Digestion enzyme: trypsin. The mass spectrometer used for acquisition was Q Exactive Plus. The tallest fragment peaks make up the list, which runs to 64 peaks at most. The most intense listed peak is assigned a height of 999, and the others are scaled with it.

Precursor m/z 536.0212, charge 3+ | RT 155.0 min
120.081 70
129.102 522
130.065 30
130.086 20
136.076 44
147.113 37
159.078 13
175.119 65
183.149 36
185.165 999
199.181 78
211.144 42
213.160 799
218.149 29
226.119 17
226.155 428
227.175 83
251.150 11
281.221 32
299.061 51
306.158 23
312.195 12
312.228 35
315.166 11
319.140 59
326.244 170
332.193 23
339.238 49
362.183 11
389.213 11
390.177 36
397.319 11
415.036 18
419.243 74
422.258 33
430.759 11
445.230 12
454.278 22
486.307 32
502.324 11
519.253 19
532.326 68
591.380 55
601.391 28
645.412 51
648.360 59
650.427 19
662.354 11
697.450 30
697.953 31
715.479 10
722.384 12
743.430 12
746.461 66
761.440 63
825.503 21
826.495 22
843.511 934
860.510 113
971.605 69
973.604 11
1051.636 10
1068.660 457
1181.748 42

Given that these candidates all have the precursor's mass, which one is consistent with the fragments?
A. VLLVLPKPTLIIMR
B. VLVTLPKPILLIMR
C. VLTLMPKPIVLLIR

A: VLLVLPKPTLIIMR.

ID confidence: high
Annotated peaks: 175.119 is y1, 183.149 is int LP-CO, 185.165 is a2, 199.181 is int LL-CO, 211.144 is int LP, 213.160 is b2, 226.155 is int PK, 227.175 is int LL, 306.158 is y2, 326.244 is b3, 339.238 is int LPK, 419.243 is y3, 422.258 is y7^2+, 486.307 is y8^2+, 532.326 is y4, 591.380 is y10^2+, 645.412 is y5, 650.427 is int PKPTLI, 697.450 is y12^2+, 697.953 is y12^2+ M+1, 746.461 is y6, 825.503 is y7-H2O, 843.511 is y7, 971.605 is y8, 1051.636 is y9-NH3, 1068.660 is y9, 1181.748 is y10